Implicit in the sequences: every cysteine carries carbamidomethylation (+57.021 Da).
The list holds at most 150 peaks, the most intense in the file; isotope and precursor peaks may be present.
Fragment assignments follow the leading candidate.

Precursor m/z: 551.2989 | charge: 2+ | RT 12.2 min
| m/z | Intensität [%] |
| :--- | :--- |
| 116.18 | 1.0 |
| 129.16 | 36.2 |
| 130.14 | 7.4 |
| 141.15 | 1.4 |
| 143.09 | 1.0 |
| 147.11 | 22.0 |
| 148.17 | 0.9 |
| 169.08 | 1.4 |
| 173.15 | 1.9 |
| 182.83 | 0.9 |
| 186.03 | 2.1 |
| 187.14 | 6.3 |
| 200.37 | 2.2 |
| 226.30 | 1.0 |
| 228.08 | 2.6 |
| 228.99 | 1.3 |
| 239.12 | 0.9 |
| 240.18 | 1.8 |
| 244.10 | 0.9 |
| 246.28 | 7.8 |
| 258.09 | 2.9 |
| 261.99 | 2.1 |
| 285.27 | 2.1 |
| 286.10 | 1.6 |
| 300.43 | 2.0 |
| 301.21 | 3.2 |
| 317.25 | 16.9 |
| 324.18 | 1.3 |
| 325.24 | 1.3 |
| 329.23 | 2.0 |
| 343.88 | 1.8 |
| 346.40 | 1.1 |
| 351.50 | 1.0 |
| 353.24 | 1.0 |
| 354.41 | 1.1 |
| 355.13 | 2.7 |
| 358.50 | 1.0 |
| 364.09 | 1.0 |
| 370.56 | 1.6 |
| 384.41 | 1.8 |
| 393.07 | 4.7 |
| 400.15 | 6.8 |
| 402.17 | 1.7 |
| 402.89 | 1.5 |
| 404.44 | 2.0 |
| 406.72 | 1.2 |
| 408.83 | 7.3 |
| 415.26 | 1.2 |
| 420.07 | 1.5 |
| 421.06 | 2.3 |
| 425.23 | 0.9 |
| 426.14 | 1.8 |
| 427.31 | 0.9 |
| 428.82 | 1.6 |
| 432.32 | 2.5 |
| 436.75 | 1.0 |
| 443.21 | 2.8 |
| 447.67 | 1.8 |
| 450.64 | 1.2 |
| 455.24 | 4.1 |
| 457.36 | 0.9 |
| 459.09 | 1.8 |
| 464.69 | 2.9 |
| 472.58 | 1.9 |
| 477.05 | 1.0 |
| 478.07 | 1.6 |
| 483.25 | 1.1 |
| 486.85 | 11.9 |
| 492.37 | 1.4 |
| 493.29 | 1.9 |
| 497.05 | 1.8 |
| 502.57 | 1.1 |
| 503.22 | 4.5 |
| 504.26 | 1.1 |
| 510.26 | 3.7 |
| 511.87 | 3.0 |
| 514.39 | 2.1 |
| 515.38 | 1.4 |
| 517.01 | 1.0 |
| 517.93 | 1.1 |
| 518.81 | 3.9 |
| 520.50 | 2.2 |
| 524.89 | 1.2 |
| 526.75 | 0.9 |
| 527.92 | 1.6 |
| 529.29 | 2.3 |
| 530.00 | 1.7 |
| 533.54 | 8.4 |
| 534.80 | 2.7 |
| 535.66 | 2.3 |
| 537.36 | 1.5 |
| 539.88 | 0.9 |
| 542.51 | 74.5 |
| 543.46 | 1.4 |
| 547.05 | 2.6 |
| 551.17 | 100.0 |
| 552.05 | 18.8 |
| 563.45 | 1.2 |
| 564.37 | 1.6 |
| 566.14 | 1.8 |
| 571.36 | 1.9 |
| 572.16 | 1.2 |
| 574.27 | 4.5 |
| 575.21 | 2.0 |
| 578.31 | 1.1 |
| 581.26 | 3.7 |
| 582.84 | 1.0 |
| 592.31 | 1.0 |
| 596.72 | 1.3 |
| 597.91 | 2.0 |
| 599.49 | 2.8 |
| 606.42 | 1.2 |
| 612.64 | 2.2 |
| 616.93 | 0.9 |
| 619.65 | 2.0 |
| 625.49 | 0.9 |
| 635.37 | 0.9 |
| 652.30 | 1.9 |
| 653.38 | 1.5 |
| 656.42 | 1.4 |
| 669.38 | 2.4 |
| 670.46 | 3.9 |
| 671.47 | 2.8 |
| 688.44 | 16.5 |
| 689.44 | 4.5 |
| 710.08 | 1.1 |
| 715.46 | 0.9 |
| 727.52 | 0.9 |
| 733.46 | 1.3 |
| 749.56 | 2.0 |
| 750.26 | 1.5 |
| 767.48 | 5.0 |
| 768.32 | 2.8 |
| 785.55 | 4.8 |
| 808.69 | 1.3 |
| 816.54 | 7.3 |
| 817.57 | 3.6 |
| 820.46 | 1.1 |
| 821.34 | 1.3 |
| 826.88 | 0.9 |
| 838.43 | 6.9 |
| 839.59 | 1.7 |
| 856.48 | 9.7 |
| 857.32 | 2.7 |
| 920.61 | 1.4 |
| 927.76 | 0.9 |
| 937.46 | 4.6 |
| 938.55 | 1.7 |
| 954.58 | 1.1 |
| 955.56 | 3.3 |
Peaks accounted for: y1-18 129.16; y1 147.11; b2 187.14; y2 246.28; y3 317.25; y8(2+) 408.83; y4 432.32; y10(2+) 486.85; p-18(2+) 542.51; y7 688.44; y7 13C 689.44; b8-18 767.48; y8 816.54; y8 13C 817.57; b9-18 838.43; b9-18 13C 839.59; b9 856.48; b9 13C 857.32
What it could be:
1) EGVKNAADAVK [very strong, 99%]
Modified residues: none
Error: +0.6 ppm
Intensity explained: 40%
Protein's organism: Methylorubrum extorquens
Precursor neutral mass: 1100.583 Da

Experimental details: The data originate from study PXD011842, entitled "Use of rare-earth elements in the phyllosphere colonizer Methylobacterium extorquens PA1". Sampled organism(s): Methylorubrum extorquens PA1. The peptides result from digestion with trypsin. Measured on Orbitrap Fusion (HCD). Fragment m/z values are accurate only to about 0.5.